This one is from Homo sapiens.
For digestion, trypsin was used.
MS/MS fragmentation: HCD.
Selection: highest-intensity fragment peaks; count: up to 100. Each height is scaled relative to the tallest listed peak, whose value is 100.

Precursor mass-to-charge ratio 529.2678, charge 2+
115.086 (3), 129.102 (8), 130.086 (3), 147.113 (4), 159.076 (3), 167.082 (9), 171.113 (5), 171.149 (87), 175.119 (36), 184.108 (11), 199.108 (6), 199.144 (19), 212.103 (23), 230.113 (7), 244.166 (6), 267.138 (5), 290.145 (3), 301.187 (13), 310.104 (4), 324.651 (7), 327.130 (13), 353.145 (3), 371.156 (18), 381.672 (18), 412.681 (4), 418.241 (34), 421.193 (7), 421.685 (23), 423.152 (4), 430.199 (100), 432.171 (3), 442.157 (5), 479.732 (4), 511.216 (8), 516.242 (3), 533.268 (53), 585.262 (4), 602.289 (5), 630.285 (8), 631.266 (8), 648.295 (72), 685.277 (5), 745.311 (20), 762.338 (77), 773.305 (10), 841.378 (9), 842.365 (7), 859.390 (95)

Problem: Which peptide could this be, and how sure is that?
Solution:
1. VVPNN[Deamidated]DKDR (99%)

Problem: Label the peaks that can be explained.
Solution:
a2: 171.15
y1: 175.12
internal-PN-CO: 184.11
b2: 199.14
internal-PN: 212.10
y4++: 267.14
y2: 290.15
y5++: 324.65
internal-PNN[Deamidated]: 327.13
y6++: 381.67
y3: 418.24
y7-H2O++: 421.19
y7-NH3++: 421.69
y7++: 430.20
internal-PNN[Deamidated]D: 442.16
y8++: 479.73
y4-NH3: 516.24
y4: 533.27
y5-H2O: 630.29
y5-NH3: 631.27
y5: 648.30
internal-PNN[Deamidated]DKD: 685.28
y6-NH3: 745.31
y6: 762.34
y7-H2O: 841.38
y7-NH3: 842.37
y7: 859.39